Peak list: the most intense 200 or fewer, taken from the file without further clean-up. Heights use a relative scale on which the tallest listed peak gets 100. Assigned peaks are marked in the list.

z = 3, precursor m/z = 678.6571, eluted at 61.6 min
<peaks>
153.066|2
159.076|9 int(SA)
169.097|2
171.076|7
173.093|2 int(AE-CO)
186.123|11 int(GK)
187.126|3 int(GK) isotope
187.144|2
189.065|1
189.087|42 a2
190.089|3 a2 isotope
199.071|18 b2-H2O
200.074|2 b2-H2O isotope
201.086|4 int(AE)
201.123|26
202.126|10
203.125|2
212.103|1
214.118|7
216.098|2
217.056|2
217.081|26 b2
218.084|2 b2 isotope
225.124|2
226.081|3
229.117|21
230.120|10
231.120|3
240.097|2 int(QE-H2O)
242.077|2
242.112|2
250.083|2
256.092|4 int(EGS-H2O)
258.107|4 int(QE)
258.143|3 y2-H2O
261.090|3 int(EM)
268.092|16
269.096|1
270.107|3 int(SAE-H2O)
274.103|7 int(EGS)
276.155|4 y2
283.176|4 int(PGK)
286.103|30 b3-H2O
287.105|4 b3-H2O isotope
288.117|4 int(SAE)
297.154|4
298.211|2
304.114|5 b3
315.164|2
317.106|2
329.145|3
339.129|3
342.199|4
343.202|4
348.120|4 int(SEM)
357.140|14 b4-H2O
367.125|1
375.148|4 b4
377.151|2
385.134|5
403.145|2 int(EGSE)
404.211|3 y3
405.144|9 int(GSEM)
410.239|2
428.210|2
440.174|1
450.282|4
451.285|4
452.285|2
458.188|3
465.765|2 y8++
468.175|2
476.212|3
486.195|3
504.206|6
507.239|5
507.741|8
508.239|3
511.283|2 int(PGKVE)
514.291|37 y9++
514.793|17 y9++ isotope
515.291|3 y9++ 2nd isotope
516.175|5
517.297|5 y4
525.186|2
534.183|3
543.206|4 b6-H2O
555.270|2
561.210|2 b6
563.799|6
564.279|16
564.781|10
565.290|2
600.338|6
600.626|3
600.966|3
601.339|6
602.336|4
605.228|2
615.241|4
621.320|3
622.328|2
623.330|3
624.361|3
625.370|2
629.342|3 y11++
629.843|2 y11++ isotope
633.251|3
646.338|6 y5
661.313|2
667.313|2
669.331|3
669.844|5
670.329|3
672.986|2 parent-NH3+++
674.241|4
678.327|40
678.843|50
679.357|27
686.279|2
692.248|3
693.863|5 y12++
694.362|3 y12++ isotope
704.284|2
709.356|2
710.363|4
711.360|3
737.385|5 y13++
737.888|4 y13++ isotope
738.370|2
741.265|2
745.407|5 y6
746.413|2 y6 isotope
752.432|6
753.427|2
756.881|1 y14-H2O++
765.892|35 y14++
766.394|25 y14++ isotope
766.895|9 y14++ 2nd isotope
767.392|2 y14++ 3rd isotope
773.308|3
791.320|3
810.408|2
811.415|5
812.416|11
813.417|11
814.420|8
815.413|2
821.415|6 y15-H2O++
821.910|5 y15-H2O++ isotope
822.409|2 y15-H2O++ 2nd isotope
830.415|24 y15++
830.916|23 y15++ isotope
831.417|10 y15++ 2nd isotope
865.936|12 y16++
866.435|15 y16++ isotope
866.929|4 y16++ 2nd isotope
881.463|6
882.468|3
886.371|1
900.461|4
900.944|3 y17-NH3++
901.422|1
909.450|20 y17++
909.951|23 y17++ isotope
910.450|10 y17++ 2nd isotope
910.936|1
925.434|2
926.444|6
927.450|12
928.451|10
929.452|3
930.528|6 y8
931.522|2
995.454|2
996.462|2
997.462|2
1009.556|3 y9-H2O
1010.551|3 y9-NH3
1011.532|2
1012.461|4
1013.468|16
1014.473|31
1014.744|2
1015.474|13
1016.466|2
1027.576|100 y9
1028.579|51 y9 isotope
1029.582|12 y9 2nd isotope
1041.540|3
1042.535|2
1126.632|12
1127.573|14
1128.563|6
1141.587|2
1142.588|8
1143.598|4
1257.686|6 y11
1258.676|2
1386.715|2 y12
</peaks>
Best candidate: DTSAEGSEMVPGKVELQEK (99%)
Mods: none
Elemental formula: C84H140N22O34S
Precursor mass error: -6.3 ppm
Cleavages seen: 14 of 18
From protein: Regulator of chromosome condensation (Rcc1, A0A9J7JUE9)
Protein's organism: Cricetulus griseus
Neutral mass: 2032.949 Da
Another precursor seems to contribute: DIISDTSGDFRK (2+), giving 229.117: b2; 342.199: b3; 450.282: y3; 622.328: y5; 709.356: y6; 810.408: y7; 925.434: y8; 1012.461: y9

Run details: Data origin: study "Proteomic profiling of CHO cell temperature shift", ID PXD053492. The material is from Cricetulus griseus. Conditions of this sample: strain: CHO-K1 (monoclonal antibody producing); material: cells; medium: SFM-II; treatment: 37 °C (no shift). Enzyme: trypsin. Instrument used: Orbitrap Eclipse. Fragmentation used: HCD.